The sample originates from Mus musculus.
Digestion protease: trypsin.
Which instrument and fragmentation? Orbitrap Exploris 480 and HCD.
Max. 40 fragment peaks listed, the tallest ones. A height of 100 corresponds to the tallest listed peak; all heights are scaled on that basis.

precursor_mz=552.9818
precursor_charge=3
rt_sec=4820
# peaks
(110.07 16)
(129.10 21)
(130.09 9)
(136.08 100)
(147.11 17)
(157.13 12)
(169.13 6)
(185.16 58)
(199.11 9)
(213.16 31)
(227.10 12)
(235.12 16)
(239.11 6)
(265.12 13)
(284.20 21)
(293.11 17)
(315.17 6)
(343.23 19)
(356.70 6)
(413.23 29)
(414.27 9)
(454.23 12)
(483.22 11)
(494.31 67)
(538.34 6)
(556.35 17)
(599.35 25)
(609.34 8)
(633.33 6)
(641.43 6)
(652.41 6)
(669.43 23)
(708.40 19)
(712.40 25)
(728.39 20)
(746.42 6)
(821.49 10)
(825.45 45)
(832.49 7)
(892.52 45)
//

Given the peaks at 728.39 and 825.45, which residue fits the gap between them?
The difference is 97.06, which corresponds to proline (P), residue mass 97.05.

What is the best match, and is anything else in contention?
KLINSLYPEGQAPVK (confident, 99%)

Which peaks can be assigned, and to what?
129.10 y1-H2O
130.09 y1-NH3
136.08 Imm-Y
147.11 y1
169.13 b3-H2O^2+
199.11 int. PE-CO
227.10 int. PE
315.17 int. INS
343.23 y3
413.23 y8^2+
414.27 y4
483.22 int. PEGQA
538.34 b5-H2O
556.35 b5
599.35 y6
641.43 a6
669.43 b6
728.39 y7
825.45 y8
832.49 b7

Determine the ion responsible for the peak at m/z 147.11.
You are looking at y1 at m/z 147.11, which corresponds to the last residue (K), charge 1+.

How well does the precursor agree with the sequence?
Compared with the calculated m/z (552.9822), the error amounts to -0.7 ppm.

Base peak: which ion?
mz=136.08; ion=Imm-Y; description=the immonium ion of tyrosine

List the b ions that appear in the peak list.
b5, b6 and b7.